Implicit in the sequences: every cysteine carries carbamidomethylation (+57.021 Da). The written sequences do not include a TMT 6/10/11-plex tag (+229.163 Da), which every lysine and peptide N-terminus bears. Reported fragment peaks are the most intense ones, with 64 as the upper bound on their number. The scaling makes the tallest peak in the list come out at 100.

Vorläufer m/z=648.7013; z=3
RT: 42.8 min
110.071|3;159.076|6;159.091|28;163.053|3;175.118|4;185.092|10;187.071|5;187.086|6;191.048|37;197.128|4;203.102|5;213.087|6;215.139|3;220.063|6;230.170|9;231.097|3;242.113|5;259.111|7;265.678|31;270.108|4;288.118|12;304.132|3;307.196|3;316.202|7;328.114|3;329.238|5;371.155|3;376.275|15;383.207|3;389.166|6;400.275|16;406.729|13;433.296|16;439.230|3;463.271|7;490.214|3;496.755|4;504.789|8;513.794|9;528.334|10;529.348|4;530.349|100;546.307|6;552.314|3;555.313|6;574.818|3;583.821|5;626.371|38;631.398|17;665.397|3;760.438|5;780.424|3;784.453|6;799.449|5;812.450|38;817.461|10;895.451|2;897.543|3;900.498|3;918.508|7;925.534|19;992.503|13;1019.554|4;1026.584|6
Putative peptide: VAPEWLTTGETPGK, probability 99%
Elemental formula: C83[13C]8H144N18[15N]2O26; Monoisotopic mass: 1943.0770 Da; Error: +2.6 ppm; Cleavages seen: 12 of 13; Taxon: Oceanidesulfovibrio marinus
Annotated peaks:
internal TG	159.08
immonium W	159.09
internal TT-H2O	185.09
internal GE	187.07
internal LT-H2O	197.13
internal TT	203.10
internal ET-H2O	213.09
internal LT	215.14
intact tag	230.17
internal ET	231.10
y3^2	265.68
internal TGE-H2O	270.11
internal TGE	288.12
y4-H2O^2	307.20
y4^2	316.20
b1	329.24
y1	376.28
internal TTGE	389.17
b2	400.28
y2	433.30
y3	530.35
b4	626.37
y4	631.40
y5	760.44
a5	784.45
y6-H2O	799.45
b5	812.45
y6	817.46
a6	897.54
y7-H2O	900.50
y7	918.51
b6	925.53
y8	1019.55
b7	1026.58

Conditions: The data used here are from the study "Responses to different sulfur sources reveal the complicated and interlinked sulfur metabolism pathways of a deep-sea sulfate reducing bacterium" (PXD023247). Sampled organism(s): Oceanidesulfovibrio marinus. The sample: run type: fraction series; strain: CS1; material: cells. enzyme=trypsin. Mass spectrometer: Q Exactive Plus. Fragmentation method: HCD.